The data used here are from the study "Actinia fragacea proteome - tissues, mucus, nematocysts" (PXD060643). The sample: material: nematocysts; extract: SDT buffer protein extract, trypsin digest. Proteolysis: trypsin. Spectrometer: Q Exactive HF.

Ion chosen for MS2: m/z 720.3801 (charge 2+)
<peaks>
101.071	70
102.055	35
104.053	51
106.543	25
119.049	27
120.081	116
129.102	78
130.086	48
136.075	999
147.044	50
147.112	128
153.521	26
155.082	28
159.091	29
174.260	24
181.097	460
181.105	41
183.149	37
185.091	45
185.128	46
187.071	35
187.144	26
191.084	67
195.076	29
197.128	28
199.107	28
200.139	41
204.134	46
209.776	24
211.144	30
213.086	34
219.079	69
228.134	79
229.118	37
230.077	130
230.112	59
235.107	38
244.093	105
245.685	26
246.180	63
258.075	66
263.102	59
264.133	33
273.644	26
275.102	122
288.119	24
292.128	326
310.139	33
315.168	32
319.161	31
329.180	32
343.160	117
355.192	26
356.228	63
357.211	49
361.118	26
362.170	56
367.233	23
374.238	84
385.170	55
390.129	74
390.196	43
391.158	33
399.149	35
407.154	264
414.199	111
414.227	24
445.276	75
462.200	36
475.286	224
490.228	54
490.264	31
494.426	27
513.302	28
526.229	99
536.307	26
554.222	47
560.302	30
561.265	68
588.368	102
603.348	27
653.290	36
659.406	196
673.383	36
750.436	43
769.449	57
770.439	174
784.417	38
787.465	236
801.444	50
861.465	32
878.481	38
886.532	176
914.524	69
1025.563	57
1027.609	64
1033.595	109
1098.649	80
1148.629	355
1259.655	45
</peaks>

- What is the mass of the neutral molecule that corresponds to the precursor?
  Applying (m/z − 1.00728) × 2 yields 1438.746 Da.

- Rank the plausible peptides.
  YQDFVQALTQVK (high)

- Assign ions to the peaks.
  [(101.071, "immonium Q"), (120.081, "immonium F"), (129.102, "y1-H2O+"), (130.086, "y1-NH3+"), (136.075, "immonium Y"), (147.112, "y1+"), (185.128, "int(AL)"), (200.139, "int(VQ-CO)"), (228.134, "int(VQ)"), (230.112, "int(TQ)"), (235.107, "int(DF-CO)"), (244.093, "int(QD)"), (246.180, "y2+"), (263.102, "int(DF)"), (264.133, "a2+"), (275.102, "b2-NH3+"), (292.128, "b2+"), (329.180, "int(TQV)"), (356.228, "y3-H2O+"), (357.211, "y3-NH3+"), (362.170, "int(DFV)"), (374.238, "y3+"), (390.129, "b3-NH3+"), (391.158, "int(QDF)"), (407.154, "b3+"), (475.286, "y4+"), (490.228, "int(QDFV)"), (526.229, "a4+"), (554.222, "b4+"), (588.368, "y5+"), (653.290, "b5+"), (659.406, "y6+"), (769.449, "y7-H2O+"), (770.439, "y7-NH3+"), (787.465, "y7+"), (886.532, "y8+"), (1033.595, "y9+"), (1148.629, "y10+"), (1259.655, "y11-NH3+")]